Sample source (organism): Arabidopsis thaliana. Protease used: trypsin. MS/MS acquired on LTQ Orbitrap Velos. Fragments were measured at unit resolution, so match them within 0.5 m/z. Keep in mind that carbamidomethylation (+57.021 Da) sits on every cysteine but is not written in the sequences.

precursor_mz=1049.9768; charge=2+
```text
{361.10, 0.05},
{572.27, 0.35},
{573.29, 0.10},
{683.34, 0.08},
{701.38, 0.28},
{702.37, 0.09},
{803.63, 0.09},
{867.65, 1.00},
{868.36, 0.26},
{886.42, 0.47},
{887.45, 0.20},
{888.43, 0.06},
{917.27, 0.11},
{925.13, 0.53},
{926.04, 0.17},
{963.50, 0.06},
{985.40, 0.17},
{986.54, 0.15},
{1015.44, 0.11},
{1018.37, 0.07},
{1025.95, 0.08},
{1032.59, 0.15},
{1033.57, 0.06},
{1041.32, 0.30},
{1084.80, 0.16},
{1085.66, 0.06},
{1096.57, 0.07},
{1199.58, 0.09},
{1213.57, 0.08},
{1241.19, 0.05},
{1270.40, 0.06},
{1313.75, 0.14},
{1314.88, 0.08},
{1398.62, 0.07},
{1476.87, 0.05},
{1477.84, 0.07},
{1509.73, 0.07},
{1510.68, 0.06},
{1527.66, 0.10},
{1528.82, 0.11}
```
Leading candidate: SYN(+0.98)GAEYNDVVGKEPNWR
Probability: 95%
PTMs: deamidation on N3; Formula: C92H131N25O32; Mass error: -0.1 ppm; Matched intensity: 83%; Bonds covered: 13 of 17; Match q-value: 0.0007; Neutral mass: 2097.939 Da
Annotated peaks:
- 867.65: y15^2
- 925.13: y16^2
- 886.42: y7
- 572.27: y4
- 1041.32: p-H2O^2
- 701.38: y5
- 868.36: y7-H2O
- 887.45: y7 M+1
- 985.40: y8
- 1084.80: y9
- 1313.75: y11
- 1528.82: b14 M+1
- 1015.44: b9
- 573.29: y4 M+1
- 1527.66: b14
- 702.37: y5 M+1
- 803.63: y13^2
- 1199.58: y10
- 1314.88: y11 M+1
- 1213.57: b11
- 683.34: y5-H2O
- 1509.73: b14-H2O
- 1398.62: b13
- 1096.57: b10-H2O
- 1270.40: b12
- 1085.66: y9 M+1
- 1476.87: y12
- 361.10: y2